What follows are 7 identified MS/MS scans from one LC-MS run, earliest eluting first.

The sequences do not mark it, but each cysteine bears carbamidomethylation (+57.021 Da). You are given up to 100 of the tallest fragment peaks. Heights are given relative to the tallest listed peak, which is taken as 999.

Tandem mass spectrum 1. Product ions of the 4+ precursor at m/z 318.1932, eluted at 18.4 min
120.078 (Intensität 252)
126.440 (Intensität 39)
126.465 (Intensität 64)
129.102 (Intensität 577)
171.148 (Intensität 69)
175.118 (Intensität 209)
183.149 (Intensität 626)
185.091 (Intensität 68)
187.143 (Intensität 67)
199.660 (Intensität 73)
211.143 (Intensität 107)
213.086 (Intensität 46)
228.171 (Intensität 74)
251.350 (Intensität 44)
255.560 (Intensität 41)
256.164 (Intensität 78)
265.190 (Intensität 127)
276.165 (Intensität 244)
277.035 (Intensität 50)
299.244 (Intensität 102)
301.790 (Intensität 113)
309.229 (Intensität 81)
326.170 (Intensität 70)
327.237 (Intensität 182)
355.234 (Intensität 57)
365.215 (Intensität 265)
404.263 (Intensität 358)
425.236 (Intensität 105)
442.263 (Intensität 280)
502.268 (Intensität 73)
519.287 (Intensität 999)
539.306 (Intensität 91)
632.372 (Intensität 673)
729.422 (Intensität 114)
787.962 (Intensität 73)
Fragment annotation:
175.118,y1
276.165,y2
404.263,y3
519.287,y4
632.372,y5
729.422,y6
365.215,y6++
228.171,b2
327.237,b3
211.143,b2-NH3
309.229,b3-H2O
425.236,b8-NH3++
299.244,a3
185.091,int DP-CO
213.086,int DP
326.170,int DPL
442.263,int KVVD
Best match: VKVVDPLDKTR (98%)
Modifications: none; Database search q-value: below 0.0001; From protein: Uncharacterized protein (SMACR_01296, A0A8S8ZXU3); Organism: Sordaria macrospora; Residues whose order the peaks leave open: V1-K2, V4-D5

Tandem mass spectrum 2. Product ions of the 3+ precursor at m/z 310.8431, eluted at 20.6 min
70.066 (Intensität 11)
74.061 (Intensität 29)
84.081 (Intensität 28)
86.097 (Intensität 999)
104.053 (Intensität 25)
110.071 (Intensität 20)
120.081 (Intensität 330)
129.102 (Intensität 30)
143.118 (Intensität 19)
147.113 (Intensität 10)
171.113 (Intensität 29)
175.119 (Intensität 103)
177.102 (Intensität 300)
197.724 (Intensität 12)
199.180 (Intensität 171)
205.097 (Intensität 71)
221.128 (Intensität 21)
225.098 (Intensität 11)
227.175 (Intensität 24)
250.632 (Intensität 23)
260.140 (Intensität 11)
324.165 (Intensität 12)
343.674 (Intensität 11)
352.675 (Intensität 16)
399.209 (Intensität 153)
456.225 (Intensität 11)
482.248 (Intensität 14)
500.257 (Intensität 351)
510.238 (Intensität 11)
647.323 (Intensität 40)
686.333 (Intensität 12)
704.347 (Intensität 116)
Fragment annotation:
175.119,y1
399.209,y3
500.257,y4
250.632,y4++
647.323,y5
324.165,y5++
704.347,y6
352.675,y6++
227.175,b2
482.248,y4-H2O
686.333,y6-H2O
343.674,y6-H2O++
199.180,a2
143.118,int LG-CO
171.113,int LG
177.102,int GF-CO
205.097,int GF
225.098,int SH
74.061,immonium T
86.097,immonium L/I
110.071,immonium H
120.081,immonium F
Best match: LLGFTSHR (99%)
Modifications: none; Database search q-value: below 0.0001; From protein: RNA cytidine acetyltransferase (NAT10, A0A8S9A2K8); Organism: Sordaria macrospora; Residues whose order the peaks leave open: S6-H7

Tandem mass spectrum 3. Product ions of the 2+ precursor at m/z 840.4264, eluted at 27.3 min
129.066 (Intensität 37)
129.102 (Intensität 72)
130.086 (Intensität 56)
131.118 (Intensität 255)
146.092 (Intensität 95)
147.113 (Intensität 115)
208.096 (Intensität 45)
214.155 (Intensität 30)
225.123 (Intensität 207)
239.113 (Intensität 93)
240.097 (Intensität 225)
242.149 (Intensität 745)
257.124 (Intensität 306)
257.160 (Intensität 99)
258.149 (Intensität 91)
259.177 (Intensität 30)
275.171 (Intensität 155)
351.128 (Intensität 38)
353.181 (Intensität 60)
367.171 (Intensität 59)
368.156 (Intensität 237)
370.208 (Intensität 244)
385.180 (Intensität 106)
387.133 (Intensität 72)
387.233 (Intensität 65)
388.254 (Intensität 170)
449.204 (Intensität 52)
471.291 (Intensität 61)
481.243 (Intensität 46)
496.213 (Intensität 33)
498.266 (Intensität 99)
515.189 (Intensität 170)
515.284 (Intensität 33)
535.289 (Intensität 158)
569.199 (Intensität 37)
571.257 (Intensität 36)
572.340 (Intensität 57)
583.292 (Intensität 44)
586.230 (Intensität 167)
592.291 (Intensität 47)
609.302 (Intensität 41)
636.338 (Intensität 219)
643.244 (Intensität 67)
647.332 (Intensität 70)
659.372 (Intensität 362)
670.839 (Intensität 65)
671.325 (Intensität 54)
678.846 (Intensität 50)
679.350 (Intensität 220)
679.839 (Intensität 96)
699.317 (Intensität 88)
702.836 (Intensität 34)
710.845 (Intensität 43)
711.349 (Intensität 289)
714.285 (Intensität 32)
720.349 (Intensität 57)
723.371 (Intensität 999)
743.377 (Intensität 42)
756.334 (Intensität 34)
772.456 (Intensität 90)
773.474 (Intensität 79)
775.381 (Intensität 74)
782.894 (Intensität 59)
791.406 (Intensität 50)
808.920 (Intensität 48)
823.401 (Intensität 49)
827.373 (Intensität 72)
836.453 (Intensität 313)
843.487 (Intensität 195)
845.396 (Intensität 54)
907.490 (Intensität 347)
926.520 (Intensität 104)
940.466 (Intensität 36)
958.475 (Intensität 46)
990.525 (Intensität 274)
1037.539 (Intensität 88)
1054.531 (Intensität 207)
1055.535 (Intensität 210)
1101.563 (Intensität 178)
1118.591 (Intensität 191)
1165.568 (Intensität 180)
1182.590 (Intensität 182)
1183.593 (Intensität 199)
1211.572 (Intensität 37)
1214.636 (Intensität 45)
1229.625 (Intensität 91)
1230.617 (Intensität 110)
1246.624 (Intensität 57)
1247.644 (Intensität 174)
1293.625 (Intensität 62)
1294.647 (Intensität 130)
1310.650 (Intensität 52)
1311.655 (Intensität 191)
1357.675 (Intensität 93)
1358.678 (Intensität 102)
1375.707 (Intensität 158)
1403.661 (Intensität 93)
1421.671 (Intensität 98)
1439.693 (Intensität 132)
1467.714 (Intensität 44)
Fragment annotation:
147.113,y1
275.171,y2
388.254,y3
535.289,y4
636.338,y5
723.371,y6
836.453,y7
907.490,y8
1054.531,y9
1182.590,y10
1310.650,y11
242.149,b2
370.208,b3
498.266,b4
129.102,y1-H2O
130.086,y1-NH3
257.160,y2-H2O
471.291,y4-CH4SO
572.340,y5-CH4SO
659.372,y6-CH4SO
772.456,y7-CH4SO
843.487,y8-CH4SO
990.525,y9-CH4SO
1118.591,y10-CH4SO
1293.625,y11-NH3
1421.671,y12-NH3
710.845,y12-H2O++
225.123,b2-NH3
353.181,b3-NH3
481.243,b4-NH3
609.302,b5-NH3
756.334,b6-NH3
827.373,b7-NH3
214.155,a2
257.124,int QQ
385.180,int QQQ
449.204,int ISTM[Oxidation]
1055.535,y9 isotope
1183.593,y10 isotope
Best match: LQQQQM[Oxidation]AISTM[Oxidation]LQK (99%)
Modifications: oxidation on M6 and oxidation on M11; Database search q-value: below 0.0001; From protein: HSF-type DNA-binding domain-containing protein (SMACR_06240, A0A8S8ZTQ3); Organism: Sordaria macrospora; Residues whose order the peaks leave open: L1-Q2

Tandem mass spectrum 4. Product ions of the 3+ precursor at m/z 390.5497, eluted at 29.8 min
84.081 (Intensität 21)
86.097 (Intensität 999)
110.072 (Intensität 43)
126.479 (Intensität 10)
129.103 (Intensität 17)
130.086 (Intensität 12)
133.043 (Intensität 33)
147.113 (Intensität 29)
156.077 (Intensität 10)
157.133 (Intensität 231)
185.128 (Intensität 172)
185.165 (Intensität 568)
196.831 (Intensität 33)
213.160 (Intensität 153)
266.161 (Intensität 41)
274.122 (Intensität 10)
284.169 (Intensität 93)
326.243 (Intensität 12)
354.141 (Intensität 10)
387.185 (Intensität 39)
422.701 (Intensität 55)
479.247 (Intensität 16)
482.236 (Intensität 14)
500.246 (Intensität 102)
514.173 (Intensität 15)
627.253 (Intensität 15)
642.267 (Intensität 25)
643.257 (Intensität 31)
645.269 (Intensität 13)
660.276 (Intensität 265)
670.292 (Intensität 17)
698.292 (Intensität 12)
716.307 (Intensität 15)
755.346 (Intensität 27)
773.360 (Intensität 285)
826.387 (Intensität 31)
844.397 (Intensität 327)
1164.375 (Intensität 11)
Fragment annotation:
147.113,y1
284.169,y2
500.246,y4
660.276,y5
773.360,y6
387.185,y6++
844.397,y7
422.701,y7++
479.247,y8++
213.160,b2
326.243,b3
129.103,y1-H2O
130.086,y1-NH3
266.161,y2-H2O
482.236,y4-H2O
642.267,y5-H2O
755.346,y6-H2O
826.387,y7-H2O
185.165,a2
157.133,int IA-CO
185.128,int IA
274.122,int LC
354.141,int SEH
514.173,int CSEH
84.081,immonium K-NH3
86.097,immonium L/I
110.072,immonium H
133.043,immonium C(cam)
Best match: LVIALCSEHK (99%)
Modifications: only the fixed ones; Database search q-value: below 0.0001; From protein: 40S ribosomal protein S12 (SMACR_02194, A0A8S8ZUY9); Organism: Sordaria macrospora; Residues whose order the peaks leave open: L1-V2, S7-E8

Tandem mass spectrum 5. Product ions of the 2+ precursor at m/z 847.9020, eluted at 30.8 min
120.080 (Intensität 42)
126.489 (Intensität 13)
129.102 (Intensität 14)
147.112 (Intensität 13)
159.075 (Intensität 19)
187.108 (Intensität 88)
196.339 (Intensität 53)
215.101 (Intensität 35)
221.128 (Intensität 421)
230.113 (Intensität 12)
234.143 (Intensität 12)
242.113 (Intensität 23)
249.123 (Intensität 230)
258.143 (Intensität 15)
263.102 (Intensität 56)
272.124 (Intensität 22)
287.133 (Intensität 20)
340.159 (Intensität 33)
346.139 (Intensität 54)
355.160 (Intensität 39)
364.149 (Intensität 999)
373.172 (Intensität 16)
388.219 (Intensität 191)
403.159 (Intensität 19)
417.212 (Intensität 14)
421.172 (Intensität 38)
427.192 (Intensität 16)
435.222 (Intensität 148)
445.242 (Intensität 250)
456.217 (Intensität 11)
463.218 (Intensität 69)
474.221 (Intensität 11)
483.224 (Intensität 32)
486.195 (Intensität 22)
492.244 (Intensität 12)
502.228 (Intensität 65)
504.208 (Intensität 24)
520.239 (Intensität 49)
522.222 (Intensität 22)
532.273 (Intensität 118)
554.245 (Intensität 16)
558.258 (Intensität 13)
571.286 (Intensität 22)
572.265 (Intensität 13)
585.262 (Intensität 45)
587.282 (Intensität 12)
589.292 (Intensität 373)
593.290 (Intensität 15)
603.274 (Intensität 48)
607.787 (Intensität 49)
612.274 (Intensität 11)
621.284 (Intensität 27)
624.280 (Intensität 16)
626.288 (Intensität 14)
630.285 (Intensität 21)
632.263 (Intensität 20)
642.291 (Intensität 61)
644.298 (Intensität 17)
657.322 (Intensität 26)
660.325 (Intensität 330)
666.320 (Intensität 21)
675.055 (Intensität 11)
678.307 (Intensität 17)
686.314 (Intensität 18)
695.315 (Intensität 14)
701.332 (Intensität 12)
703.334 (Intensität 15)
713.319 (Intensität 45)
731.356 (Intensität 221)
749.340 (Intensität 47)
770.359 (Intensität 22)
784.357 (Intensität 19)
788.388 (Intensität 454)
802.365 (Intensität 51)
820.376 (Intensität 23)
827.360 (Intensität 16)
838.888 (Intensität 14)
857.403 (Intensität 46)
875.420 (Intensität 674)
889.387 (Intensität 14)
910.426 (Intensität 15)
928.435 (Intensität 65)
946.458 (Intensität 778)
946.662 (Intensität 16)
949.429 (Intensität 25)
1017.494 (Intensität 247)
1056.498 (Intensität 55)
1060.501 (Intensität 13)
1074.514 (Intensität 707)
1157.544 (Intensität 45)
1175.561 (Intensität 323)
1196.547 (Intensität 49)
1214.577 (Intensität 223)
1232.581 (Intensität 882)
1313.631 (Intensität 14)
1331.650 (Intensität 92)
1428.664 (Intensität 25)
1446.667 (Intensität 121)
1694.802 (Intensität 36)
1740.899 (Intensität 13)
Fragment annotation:
147.112,y1
234.143,y2
388.219,y4
445.242,y5
532.273,y6
589.292,y7
660.325,y8
731.356,y9
788.388,y10
875.420,y11
946.458,y12
1017.494,y13
1074.514,y14
1175.561,y15
1232.581,y16
1331.650,y17
666.320,y17++
1446.667,y18
249.123,b2
364.149,b3
463.218,b4
520.239,b5
621.284,b6
678.307,b7
749.340,b8
820.376,b9
129.102,y1-H2O
571.286,y7-H2O
572.265,y7-NH3
857.403,y11-H2O
928.435,y12-H2O
1056.498,y14-H2O
1157.544,y15-H2O
1214.577,y16-H2O
607.787,y16-H2O++
1313.631,y17-H2O
657.322,y17-H2O++
1428.664,y18-H2O
346.139,b3-H2O
502.228,b5-H2O
603.274,b6-H2O
802.365,b9-H2O
221.128,a2
435.222,a4
492.244,a5
593.290,a6
838.888,prec-H2O++
1694.802,prec
159.075,int GT
187.108,int DV-CO
215.101,int DV
230.113,int TGA
242.113,int SGP
258.143,int VGT
263.102,int FD
272.124,int DVG
287.133,int GTGA
373.172,int DVGT
120.080,immonium F
Best match: TFDVGTGAASGAAGSGPGSK (99%)
Modifications: none; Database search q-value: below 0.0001; From protein: U2 small nuclear ribonucleoprotein A' (SMACR_04749, A0A8S9A161); Organism: Sordaria macrospora; Residues whose order the peaks leave open: T1-F2, P17-G18

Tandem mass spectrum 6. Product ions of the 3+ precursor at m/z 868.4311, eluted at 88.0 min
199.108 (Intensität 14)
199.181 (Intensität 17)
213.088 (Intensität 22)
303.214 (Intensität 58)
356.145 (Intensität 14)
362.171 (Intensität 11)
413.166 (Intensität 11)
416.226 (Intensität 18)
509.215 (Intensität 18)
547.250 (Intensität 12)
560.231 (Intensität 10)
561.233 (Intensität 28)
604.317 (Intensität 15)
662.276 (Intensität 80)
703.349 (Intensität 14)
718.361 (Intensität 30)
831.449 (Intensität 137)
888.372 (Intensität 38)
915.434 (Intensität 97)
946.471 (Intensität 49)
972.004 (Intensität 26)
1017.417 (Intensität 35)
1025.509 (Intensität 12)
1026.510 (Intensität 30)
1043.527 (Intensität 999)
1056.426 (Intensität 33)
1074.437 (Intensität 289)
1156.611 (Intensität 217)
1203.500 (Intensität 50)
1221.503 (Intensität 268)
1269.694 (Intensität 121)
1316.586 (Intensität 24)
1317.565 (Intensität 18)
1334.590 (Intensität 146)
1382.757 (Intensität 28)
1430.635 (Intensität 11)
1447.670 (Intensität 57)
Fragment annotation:
303.214,y2
604.317,y4
718.361,y5
831.449,y6
416.226,y6++
946.471,y7
1043.527,y8
1156.611,y9
1269.694,y10
199.108,b2
362.171,b3
547.250,b5
662.276,b6
888.372,b8
1017.417,b9
1074.437,b10
1221.503,b11
1334.590,b12
1447.670,b13
1025.509,y8-H2O
1056.426,b10-H2O
1203.500,b11-H2O
1316.586,b12-H2O
1317.565,b12-NH3
1430.635,b13-NH3
213.088,int DP
356.145,int PEE
413.166,int PEEG
560.231,int PEEGF
561.233,int PYGQD
Best match: TPYGQDPEEGFLLLPDLNWDRK (98%)
Modifications: none; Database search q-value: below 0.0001; From protein: Scavenger mRNA decapping enzyme (SMACR_07057, A0A8S8ZF18); Organism: Sordaria macrospora; Residues whose order the peaks leave open: T1-P2, G4-Q5, P7-E8, W19-D20, R21-K22

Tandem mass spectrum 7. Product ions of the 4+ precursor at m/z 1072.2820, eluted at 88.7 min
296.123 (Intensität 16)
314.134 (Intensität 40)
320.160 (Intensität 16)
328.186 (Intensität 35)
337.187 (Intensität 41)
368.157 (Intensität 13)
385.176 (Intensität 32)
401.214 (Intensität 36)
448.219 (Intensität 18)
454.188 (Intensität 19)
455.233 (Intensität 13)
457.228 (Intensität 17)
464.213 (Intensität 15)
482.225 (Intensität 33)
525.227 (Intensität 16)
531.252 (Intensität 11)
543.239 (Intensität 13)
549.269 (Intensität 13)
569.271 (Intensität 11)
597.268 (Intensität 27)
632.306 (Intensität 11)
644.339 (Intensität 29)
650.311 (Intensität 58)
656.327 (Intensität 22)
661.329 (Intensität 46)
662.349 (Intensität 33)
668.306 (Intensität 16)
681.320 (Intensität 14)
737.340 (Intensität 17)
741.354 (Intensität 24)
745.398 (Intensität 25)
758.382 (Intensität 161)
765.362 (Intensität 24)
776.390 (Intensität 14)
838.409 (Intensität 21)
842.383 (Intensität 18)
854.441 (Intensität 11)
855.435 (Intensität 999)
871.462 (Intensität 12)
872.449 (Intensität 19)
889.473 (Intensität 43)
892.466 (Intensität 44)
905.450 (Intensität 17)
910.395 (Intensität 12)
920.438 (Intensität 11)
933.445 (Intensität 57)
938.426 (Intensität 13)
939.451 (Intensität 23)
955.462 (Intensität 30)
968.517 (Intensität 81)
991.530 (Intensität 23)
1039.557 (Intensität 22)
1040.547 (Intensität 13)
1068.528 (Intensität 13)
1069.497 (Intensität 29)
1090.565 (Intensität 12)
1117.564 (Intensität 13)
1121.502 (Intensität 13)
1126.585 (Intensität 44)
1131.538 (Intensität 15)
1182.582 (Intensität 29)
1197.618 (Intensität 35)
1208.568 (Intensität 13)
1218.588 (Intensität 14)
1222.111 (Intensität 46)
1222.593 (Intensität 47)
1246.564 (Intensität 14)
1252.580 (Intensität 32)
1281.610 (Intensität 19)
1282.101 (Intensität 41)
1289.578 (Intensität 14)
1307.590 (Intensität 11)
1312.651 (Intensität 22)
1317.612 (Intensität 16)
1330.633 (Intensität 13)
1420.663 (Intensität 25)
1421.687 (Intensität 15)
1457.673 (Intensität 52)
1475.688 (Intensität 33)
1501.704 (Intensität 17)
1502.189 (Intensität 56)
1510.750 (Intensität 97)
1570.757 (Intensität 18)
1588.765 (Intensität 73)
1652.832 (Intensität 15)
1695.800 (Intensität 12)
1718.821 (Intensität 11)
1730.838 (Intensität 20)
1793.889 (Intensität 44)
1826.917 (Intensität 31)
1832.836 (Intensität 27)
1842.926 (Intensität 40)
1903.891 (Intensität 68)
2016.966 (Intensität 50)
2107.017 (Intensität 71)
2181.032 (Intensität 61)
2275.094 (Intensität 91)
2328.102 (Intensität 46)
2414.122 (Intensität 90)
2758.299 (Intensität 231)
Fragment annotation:
401.214,y3
661.329,y5
758.382,y6
855.435,y7
968.517,y8
1039.557,y9
1126.585,y10
1197.618,y11
1312.651,y12
1510.750,y14
1793.889,y16
2107.017,y19
2275.094,y21
1222.111,y23++
320.160,b3
448.219,b4
549.269,b5
662.349,b6
776.390,b7
889.473,b8
1117.564,b10
1730.838,b15
741.354,y6-NH3
838.409,y7-NH3
2328.102,y22-H2O
531.252,b5-H2O
644.339,b6-H2O
871.462,b8-H2O
872.449,b8-NH3
1826.917,b16-NH3
296.123,int PSE-H2O
314.134,int PSE
337.187,int PAPA
482.225,int PAPSE
543.239,int PTDASA
597.268,int PSEPW
668.306,int PWPTDA
681.320,int PPPYPE
Best match: TFAQTLNLNNTQQQQLPAPAPSEPWPTDASALPPPYPER (99%)
Modifications: none; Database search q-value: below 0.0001; From protein: Programmed cell death protein 2 C-terminal domain-containing protein (SMACR_06052, A0A8S8ZML0); Organism: Sordaria macrospora; Residues whose order the peaks leave open: T1-A3, T11-Q15, P17-A18, P19-A20, P21-E23, P24-W25, P26-T27, P35-Y36, P37-R39

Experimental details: Sample organism: Sordaria macrospora. Sample details: strain: R19027 (wild type); genotype: wild type; genome: PRJNA391581; material: mycelium; time: 7 days; medium: BMM liquid medium; method: trypsin digestion, pH 8. Cleaved with trypsin.